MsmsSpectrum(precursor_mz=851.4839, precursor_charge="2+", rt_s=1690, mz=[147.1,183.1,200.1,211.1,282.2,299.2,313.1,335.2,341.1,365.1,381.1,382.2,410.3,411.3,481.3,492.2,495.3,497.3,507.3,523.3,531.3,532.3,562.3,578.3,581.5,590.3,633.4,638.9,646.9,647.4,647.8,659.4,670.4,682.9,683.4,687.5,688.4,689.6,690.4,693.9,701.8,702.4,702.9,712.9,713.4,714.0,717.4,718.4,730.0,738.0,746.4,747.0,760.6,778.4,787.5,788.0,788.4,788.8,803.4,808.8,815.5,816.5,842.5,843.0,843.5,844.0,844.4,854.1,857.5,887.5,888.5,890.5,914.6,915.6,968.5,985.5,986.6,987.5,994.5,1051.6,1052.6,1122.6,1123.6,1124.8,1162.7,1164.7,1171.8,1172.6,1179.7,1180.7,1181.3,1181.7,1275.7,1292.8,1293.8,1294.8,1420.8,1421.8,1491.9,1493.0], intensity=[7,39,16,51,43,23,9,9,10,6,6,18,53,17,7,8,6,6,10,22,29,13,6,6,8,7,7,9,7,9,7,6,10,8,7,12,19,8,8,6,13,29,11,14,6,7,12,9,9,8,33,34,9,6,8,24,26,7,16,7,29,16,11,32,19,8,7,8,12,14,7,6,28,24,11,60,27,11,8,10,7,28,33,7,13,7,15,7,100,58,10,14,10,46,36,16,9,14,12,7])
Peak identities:
147.1 y1+ +K
335.2 y3+ +GM
531.3 y5+ +PV
687.5 y6+ +R
815.5 y7+ +Q
914.6 y8+ +V
985.5 y9+ +A
1122.6 y10+ +H
1179.7 y11+ +G
590.3 y11++
1292.8 y12+ +L
646.9 y12++
1420.8 y13+ +Q
1491.9 y14+ +A
746.4 y14++
211.1 b2+ +PL
282.2 b3+ +A
410.3 b4+ +Q
523.3 b5+ +L
717.4 b7+ +GH
788.4 b8+ +A
887.5 b9+ +V
1171.8 b11+ +QR
712.9 b14++ +PVG
778.4 b15++ +M
670.4 y6-NH3+
968.5 y9-NH3+
1275.7 y12-NH3+
562.3 b6-H2O+
183.1 a2+
382.2 a4+
495.3 a5+
843.0 p-H2O++
411.3 b4+ isotope
532.3 y5+ isotope
816.5 y7+ isotope
888.5 b9+ isotope
986.6 y9+ isotope
1172.6 b11+ isotope
1180.7 y11+ isotope
1293.8 y12+ isotope
1493.0 y14+ isotope
Peptide: PLAQLGHAVQRPVGMK (99%)
Theoretical neutral mass: 1700.9508 Da; Protein: Nucleoplasmin-like domain-containing protein (CHLRE_12g551050v5, A0A2K3D658); Location: 332-347; Order not fixed by the main ion series: P1-L2, P12-V13

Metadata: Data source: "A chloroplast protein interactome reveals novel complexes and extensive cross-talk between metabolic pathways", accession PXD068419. The sample was obtained from Chlamydomonas reinhardtii. The proteins underwent trypsin digestion. Analysis was carried out on Orbitrap Fusion Lumos. Fragment masses are of low resolution, good to about 0.5 m/z.